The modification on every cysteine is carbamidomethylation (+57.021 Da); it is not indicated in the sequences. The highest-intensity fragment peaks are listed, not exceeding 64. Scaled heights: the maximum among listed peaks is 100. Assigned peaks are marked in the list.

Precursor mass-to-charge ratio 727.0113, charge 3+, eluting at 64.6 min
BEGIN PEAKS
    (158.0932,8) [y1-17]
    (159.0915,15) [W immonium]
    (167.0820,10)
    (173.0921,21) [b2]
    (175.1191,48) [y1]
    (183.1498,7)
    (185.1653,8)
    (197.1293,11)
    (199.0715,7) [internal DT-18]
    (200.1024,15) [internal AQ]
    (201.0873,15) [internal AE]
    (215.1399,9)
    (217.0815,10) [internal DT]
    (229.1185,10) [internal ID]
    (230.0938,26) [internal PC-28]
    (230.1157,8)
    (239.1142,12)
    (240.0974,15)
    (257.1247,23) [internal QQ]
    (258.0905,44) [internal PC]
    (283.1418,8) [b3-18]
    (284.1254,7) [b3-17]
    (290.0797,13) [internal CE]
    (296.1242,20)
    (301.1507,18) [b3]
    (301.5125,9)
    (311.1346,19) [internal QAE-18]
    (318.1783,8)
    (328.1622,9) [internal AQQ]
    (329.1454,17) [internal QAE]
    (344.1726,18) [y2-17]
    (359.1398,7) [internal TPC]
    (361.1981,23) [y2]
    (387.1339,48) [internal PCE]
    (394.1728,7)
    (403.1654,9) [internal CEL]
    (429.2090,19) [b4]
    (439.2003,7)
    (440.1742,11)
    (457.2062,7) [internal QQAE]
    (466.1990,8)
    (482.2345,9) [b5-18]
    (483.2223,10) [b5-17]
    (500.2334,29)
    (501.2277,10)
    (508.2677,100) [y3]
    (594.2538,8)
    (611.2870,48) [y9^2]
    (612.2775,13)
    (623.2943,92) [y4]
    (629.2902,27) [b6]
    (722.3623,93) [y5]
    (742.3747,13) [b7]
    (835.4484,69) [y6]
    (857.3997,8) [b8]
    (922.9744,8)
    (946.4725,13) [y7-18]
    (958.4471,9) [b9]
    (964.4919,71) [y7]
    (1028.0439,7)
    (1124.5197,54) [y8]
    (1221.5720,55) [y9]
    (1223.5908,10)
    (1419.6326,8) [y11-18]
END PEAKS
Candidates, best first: {"TAQQAEIDTPCELVDFWR": "near certain, 99%"}
Chemical formula: C95H143N25O32S
Monoisotopic mass: 2178.0052 Da
Precursor error: +3.2 ppm
Share of listed intensity explained: 83%
Backbone bonds with an ion: 15 of 17
Residues whose order the peaks leave open: T1-A2, A5-E6

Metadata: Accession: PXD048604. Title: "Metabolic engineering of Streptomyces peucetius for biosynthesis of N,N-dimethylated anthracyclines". Sample origin: Streptomyces peucetius subsp. caesius. Digest: trypsin. The peptide ions were fragmented by HCD; the mass spectrometer was Q Exactive HF.